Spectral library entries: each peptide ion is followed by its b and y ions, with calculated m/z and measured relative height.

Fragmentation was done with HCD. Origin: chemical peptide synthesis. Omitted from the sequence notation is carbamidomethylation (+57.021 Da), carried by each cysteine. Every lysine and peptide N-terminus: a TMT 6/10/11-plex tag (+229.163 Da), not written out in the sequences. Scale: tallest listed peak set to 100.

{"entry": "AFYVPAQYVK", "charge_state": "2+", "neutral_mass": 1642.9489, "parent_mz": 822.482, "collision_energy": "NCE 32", "peak_list": [[301.21, 25, "b1"], [376.28, 31, "y1"], [448.28, 34, "b2"], [467.78, 2, "y6++"], [475.34, 16, "y2"], [611.34, 77, "b3"], [638.41, 16, "y3"], [710.41, 72, "b4"], [766.47, 8, "y4"], [807.46, 1, "b5"], [837.50, 6, "y5"], [878.50, 5, "b6"], [934.56, 100, "y6"], [1006.56, 8, "b7"], [1033.62, 14, "y7"], [1169.62, 5, "b8"], [1196.69, 8, "y8"], [1268.69, 4, "b9"], [1343.76, 8, "y9"]]}

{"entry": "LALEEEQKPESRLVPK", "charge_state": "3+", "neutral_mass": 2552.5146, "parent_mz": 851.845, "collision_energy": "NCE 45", "peak_list": [[343.25, 73, "b1"], [376.28, 25, "y1"], [414.29, 62, "b2"], [464.81, 10, "y6++"], [473.33, 100, "y2"], [527.38, 23, "b3"], [572.40, 8, "y3"], [577.86, 4, "y8++"], [656.42, 25, "b4"], [685.48, 4, "y4"], [700.41, 4, "b8++"], [756.49, 3, "y9++"], [785.46, 18, "b5"], [813.46, 3, "b10++"], [820.52, 2, "y10++"], [841.58, 2, "y5"], [856.98, 2, "b11++"], [885.04, 3, "y11++"], [914.50, 16, "b6"], [928.61, 15, "y6"], [935.03, 2, "b12++"], [949.56, 1, "y12++"], [1042.56, 13, "b7"], [1070.62, 2, "y14++"], [1154.71, 21, "y8"], [1399.82, 2, "b8"], [1511.97, 1, "y9"]]}

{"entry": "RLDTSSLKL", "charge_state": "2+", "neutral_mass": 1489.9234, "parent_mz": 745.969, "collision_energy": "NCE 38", "peak_list": [[386.27, 40, "b1"], [489.36, 25, "y2"], [499.36, 7, "b2"], [602.44, 6, "y3"], [614.38, 100, "b3"], [680.42, 64, "b8++"], [715.43, 8, "b4"], [776.51, 14, "y5"], [802.46, 3, "b5"], [877.56, 59, "y6"], [889.49, 4, "b6"], [992.58, 11, "y7"], [1002.58, 7, "b7"], [1105.67, 21, "y8"]]}

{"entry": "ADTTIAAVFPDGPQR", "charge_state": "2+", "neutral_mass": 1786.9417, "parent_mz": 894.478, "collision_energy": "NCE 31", "peak_list": [[175.12, 7, "y1"], [301.21, 6, "b1"], [400.23, 1, "y3"], [416.23, 22, "b2"], [457.25, 100, "y4"], [517.28, 5, "b3"], [618.33, 8, "b4"], [669.33, 4, "y6"], [731.41, 7, "b5"], [802.45, 8, "b6"], [816.40, 3, "y7"], [873.49, 10, "b7"], [915.47, 1, "y8"], [972.56, 8, "b8"], [986.51, 2, "y9"], [1057.54, 3, "y10"], [1119.62, 3, "b9"], [1170.63, 1, "y11"], [1331.70, 2, "b11"], [1372.72, 1, "y13"]]}

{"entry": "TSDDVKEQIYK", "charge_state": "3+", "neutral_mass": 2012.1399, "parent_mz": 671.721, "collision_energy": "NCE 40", "peak_list": [[331.22, 17, "b1"], [376.28, 66, "y1"], [533.28, 51, "b3"], [539.34, 78, "y2"], [552.82, 14, "b6++"], [617.34, 26, "b7++"], [633.89, 15, "y6++"], [648.30, 100, "b4"], [652.42, 36, "y3"], [681.37, 50, "b8++"], [683.43, 56, "y7++"], [737.91, 18, "b9++"], [740.94, 22, "y8++"], [747.37, 19, "b5"], [780.48, 23, "y4"], [819.44, 8, "b10++"], [841.97, 11, "y10++"], [909.52, 14, "y5"]]}

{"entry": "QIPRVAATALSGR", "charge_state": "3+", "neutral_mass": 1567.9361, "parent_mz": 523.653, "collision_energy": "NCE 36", "peak_list": [[175.12, 100, "y1"], [232.14, 6, "y2"], [302.67, 3, "y6++"], [319.17, 7, "y3"], [358.23, 25, "b1"], [362.74, 34, "b4++"], [412.27, 5, "b5++"], [447.79, 5, "b6++"], [471.31, 54, "b2"], [483.31, 7, "b7++"], [501.30, 12, "y10++"], [503.29, 31, "y5"], [533.83, 17, "b8++"], [549.82, 17, "y11++"], [568.37, 5, "b3"], [569.35, 57, "b9++"], [604.34, 26, "y6"], [606.36, 19, "y12++"], [625.89, 26, "b10++"], [669.41, 34, "b11++"], [675.38, 33, "y7"], [697.92, 30, "b12++"], [746.42, 34, "y8"], [845.48, 38, "y9"]]}